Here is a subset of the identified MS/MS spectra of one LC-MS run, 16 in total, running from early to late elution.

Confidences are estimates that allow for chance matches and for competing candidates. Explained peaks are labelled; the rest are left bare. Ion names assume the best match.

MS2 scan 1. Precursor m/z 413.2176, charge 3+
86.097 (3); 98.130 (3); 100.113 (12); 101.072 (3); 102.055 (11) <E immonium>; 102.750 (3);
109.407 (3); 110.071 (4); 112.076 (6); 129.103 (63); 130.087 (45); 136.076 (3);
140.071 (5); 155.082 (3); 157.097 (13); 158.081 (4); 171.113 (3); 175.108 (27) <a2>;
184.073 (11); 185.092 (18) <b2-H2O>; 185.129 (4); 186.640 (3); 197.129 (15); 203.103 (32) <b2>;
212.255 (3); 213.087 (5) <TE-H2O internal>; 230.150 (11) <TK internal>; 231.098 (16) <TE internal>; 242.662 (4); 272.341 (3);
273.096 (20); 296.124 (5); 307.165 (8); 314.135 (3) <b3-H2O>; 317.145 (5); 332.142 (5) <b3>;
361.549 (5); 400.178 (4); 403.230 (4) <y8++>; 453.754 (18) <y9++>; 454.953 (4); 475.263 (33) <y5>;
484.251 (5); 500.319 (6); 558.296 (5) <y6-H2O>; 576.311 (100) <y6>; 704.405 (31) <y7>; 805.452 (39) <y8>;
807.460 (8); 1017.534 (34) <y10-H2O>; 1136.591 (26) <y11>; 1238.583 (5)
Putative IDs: {"TTETTKTARATG": 0.99}
Precursor mass error: -0.0 ppm
Species: Homo sapiens

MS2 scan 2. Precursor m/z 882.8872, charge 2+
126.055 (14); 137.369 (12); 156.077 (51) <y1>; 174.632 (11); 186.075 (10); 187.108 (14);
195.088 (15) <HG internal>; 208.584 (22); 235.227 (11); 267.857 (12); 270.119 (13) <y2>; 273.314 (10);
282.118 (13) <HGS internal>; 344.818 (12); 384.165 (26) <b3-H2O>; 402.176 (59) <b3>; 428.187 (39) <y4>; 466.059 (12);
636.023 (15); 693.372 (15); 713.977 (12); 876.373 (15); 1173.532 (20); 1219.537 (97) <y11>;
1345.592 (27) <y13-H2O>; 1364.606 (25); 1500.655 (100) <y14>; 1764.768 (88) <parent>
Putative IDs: {"TYHGSPDQSHQVTGNH": 0.90}
Precursor mass error: -0.8 ppm
Species: Homo sapiens

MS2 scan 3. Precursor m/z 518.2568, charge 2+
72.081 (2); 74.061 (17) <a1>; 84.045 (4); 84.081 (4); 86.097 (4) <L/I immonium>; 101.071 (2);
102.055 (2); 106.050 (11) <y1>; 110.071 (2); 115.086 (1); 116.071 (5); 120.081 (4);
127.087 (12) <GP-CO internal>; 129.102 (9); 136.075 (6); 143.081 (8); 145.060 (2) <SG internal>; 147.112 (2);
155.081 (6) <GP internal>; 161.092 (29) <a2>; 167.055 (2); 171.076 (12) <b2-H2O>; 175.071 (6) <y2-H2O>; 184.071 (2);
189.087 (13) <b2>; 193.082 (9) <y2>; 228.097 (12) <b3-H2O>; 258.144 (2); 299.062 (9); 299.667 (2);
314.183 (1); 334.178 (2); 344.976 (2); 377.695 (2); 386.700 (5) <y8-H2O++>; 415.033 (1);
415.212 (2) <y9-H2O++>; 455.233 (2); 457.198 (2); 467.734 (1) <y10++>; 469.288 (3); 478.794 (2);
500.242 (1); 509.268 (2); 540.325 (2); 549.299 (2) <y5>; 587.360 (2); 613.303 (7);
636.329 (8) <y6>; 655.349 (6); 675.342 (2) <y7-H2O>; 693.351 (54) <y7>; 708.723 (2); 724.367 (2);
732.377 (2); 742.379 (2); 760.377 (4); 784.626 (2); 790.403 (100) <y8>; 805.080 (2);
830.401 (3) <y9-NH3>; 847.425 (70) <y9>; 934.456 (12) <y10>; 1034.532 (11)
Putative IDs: {"TSGPGSRISSS": 0.99}
Precursor mass error: -0.2 ppm
Species: Homo sapiens

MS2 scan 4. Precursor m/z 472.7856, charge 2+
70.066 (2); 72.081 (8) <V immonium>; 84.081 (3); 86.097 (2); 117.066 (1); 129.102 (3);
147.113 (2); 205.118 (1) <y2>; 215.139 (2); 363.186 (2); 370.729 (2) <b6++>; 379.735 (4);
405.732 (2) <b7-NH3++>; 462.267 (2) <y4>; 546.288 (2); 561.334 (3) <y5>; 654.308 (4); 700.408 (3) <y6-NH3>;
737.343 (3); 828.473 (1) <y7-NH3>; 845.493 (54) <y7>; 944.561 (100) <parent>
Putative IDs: {"VQRVTRSV": 0.99}
Precursor mass error: +0.4 ppm
Species: Homo sapiens

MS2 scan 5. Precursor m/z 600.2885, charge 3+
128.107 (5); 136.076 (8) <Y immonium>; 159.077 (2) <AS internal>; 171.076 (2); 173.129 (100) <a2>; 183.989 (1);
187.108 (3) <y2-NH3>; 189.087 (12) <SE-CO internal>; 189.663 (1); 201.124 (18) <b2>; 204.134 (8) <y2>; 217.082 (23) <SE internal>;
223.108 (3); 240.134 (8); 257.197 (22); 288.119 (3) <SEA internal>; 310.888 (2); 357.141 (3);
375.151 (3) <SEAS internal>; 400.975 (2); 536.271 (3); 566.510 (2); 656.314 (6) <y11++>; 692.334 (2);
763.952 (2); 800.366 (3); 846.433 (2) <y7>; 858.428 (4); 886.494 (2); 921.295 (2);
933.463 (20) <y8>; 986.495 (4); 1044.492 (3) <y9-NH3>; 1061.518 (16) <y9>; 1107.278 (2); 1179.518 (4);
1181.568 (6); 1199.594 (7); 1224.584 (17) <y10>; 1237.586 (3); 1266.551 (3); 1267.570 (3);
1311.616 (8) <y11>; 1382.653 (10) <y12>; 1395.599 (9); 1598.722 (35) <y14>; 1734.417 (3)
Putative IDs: {"TVSEASYQSERVEEKG": 0.99}
Precursor mass error: +3.1 ppm
Species: Homo sapiens

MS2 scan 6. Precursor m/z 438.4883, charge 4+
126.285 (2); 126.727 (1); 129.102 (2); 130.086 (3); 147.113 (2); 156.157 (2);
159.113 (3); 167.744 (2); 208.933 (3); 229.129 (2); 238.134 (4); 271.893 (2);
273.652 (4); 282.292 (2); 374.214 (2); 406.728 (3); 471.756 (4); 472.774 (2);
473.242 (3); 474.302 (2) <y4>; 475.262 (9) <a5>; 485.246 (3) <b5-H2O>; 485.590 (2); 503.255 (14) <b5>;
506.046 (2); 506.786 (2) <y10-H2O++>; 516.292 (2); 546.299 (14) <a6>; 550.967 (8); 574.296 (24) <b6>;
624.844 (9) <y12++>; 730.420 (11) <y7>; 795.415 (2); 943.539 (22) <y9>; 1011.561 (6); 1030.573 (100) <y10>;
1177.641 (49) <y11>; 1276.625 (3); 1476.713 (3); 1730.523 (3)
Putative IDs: {"TSRSAAFSGRGAQVRLS": 0.90}
Precursor mass error: +0.4 ppm
Species: Homo sapiens

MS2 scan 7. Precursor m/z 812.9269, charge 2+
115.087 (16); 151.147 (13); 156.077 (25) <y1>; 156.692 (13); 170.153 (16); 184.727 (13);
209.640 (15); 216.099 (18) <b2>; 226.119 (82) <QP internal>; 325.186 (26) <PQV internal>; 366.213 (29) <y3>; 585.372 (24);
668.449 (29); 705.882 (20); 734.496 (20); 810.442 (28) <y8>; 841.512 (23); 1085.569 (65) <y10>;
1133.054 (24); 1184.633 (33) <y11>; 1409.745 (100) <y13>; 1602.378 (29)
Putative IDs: {"SQPQVFQAGTSKPLH": 0.90}
Precursor mass error: +1.4 ppm
Species: Homo sapiens

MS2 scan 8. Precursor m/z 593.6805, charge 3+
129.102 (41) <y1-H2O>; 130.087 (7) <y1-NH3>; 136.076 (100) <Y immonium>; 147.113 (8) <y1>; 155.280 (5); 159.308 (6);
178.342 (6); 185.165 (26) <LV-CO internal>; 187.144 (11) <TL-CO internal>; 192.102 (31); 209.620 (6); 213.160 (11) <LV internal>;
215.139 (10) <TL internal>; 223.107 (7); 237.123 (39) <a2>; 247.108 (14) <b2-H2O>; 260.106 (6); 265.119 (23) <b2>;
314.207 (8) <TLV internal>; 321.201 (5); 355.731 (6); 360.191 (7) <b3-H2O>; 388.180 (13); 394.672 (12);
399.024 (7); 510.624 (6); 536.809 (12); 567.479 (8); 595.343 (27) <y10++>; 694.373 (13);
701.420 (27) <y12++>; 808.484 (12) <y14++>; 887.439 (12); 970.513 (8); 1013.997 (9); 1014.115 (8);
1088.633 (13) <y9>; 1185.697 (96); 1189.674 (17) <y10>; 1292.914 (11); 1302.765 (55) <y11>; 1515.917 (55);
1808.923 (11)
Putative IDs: {"YTLVITDKEKAEKLK": 0.99}
Precursor mass error: +0.4 ppm
Species: Homo sapiens

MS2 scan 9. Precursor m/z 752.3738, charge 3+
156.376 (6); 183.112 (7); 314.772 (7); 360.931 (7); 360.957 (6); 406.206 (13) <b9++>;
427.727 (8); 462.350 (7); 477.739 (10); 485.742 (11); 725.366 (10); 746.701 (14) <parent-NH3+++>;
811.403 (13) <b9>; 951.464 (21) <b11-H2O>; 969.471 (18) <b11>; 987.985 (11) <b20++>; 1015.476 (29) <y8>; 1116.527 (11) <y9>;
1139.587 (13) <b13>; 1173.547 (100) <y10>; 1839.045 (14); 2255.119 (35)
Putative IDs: {"SAPRSTGPGASLGTGYDRKDYV": 0.90}
Precursor mass error: +0.8 ppm
Species: Homo sapiens

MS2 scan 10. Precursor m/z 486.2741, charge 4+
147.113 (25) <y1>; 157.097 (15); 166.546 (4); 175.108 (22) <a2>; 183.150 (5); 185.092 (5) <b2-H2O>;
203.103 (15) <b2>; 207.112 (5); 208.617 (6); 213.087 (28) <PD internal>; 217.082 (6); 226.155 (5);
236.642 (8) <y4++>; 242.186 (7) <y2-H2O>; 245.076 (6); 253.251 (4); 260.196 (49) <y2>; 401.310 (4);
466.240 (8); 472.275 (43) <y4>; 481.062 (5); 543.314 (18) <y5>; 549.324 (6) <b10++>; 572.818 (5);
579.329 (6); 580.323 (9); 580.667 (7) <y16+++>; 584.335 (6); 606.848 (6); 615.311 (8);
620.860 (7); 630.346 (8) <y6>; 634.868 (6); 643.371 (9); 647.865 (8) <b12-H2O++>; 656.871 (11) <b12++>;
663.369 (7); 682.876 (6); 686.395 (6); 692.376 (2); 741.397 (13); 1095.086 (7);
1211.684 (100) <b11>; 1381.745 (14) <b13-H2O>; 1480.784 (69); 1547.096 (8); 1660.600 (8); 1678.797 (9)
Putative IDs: {"TTPRLSRLATNTSAPDLK": 0.90}
Precursor mass error: +1.5 ppm
Species: Homo sapiens

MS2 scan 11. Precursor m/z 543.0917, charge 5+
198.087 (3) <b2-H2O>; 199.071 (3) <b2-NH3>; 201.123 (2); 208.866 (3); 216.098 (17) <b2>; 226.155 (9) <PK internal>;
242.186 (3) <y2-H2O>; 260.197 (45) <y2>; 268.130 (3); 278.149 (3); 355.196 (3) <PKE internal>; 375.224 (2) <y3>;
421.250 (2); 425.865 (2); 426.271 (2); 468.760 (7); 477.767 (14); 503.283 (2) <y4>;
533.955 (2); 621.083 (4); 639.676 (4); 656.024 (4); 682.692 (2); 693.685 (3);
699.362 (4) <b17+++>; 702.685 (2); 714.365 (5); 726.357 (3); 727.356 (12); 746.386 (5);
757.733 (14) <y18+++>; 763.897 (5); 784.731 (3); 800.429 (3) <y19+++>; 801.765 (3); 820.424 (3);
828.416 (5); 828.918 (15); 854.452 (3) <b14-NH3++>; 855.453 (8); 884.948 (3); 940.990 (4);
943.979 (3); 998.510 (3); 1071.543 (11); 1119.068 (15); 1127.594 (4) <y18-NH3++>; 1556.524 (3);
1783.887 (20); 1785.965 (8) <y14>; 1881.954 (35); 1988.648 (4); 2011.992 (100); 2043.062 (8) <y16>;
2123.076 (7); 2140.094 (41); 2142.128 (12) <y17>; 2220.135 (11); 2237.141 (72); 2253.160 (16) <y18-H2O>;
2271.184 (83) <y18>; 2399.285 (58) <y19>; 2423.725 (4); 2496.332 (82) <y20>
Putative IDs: {"TNPKEVQEMRNKIREQNLQDIK": 0.90}
Precursor mass error: +1.4 ppm
Species: Homo sapiens

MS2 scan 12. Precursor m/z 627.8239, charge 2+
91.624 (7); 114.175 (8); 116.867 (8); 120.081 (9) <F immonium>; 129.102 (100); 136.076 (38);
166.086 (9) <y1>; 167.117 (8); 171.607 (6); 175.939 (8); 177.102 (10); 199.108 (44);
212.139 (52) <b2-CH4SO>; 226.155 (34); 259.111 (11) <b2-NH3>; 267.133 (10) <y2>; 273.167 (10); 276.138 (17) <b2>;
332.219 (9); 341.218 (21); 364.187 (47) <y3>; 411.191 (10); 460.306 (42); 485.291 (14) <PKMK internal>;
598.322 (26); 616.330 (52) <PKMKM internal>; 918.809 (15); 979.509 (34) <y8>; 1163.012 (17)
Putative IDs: {"KM(+15.99)PKMKMPTF": 0.90}
Precursor mass error: -0.2 ppm
Species: Homo sapiens

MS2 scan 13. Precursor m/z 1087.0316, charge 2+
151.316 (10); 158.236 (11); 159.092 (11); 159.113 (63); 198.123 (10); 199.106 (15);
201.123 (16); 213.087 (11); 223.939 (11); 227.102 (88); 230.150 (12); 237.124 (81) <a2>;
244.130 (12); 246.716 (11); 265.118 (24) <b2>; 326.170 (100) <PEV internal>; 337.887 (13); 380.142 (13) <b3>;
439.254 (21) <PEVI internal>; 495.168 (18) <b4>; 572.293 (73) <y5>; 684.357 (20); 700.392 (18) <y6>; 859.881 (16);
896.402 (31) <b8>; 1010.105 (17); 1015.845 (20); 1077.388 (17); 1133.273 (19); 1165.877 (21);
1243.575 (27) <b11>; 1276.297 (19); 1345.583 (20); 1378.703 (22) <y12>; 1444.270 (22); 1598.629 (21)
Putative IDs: {"TYDDATKTFTVTEKPEVID": 0.90}
Precursor mass error: +0.6 ppm
Species: Streptococcus sp.

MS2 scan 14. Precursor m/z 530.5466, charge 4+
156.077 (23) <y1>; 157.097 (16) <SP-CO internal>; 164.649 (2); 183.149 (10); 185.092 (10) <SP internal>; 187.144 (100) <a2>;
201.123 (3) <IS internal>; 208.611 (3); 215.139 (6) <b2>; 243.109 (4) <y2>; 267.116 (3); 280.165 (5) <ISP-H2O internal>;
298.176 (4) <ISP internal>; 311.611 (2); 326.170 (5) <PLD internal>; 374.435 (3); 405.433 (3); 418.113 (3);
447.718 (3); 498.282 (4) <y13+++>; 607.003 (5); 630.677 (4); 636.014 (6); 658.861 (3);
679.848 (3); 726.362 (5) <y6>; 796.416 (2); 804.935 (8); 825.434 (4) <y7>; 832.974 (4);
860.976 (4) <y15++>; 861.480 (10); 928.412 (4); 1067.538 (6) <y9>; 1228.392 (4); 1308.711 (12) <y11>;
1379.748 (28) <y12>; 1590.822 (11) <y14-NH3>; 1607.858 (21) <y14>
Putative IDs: {"TISPLDLAKLNQVARQQSH": 0.99}
Precursor mass error: +1.3 ppm
Species: Homo sapiens

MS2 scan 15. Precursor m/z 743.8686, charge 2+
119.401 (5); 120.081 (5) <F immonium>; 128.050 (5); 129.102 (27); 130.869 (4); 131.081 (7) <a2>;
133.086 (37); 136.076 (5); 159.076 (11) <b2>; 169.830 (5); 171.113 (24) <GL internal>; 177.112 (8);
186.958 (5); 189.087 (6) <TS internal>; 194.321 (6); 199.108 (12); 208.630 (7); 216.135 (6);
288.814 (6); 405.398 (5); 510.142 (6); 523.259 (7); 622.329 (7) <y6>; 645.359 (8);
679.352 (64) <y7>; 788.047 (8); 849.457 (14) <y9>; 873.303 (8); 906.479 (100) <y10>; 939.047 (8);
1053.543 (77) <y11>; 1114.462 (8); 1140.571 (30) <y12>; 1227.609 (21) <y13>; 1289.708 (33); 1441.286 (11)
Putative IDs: {"SATSSFGGLGGGSVRF": 0.99}
Precursor mass error: +1.0 ppm
Species: Homo sapiens

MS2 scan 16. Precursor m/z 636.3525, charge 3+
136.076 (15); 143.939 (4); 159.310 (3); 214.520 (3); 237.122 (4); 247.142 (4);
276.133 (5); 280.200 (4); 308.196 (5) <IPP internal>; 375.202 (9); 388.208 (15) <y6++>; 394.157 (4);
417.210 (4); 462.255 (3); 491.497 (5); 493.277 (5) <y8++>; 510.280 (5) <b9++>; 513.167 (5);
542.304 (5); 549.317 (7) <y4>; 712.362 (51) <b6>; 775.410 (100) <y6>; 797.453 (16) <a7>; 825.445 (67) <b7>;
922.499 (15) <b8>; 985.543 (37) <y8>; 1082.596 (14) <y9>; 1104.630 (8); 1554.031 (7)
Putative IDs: {"TVRPEEIPPIPENRFL": 0.90}
Precursor mass error: +2.3 ppm
Species: Homo sapiens

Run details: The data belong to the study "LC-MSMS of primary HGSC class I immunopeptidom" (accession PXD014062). Taxonomy: Homo sapiens. Survey of the MHC class I immunopeptidome of primary high-grade serous ovarian cancer tumors to find tumor-specific antigens, including those from non-exonic and aberrantly expressed sequences. Each tumor was analysed separately, with some tumors injected twice; there are no treatment or control groups. A protease was not used on the sample before the peptides were measured. Analysis was carried out on Q Exactive HF.